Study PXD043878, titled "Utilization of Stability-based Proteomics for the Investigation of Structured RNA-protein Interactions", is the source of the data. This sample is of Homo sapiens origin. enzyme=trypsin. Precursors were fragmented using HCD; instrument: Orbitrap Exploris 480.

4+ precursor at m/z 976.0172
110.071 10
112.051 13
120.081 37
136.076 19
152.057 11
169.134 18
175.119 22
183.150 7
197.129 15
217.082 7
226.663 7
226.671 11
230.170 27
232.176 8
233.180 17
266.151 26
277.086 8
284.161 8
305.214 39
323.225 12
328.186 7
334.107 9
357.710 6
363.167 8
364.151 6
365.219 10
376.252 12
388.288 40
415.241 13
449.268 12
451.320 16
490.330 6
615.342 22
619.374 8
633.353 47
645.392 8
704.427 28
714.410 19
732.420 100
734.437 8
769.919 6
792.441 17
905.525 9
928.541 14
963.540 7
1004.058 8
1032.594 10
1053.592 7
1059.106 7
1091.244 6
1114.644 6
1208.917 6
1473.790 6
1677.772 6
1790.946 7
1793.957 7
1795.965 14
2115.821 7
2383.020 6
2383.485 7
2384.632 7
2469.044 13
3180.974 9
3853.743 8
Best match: (tmtpro)-SGPSVPVSVQTK(tmtpro)DDVYEAFM(ox)K(tmtpro)EM(ox)EGLL (confidence 60%); or something else (confidence 40%)
Precursor neutral mass: 3900.040 Da
Labelled peaks: {"120.081": "F immonium", "136.076": "Y immonium", "266.151": "int PSV-H2O", "284.161": "int PSV", "305.214": "whole tag", "334.107": "int M(ox)EG", "364.151": "int YEA", "449.268": "b(2)", "615.342": "b(4)-H2O", "633.353": "b(4)", "704.427": "a(5)", "714.410": "b(5)-H2O", "732.420": "b(5)", "928.541": "b(7)", "1114.644": "b(9)"}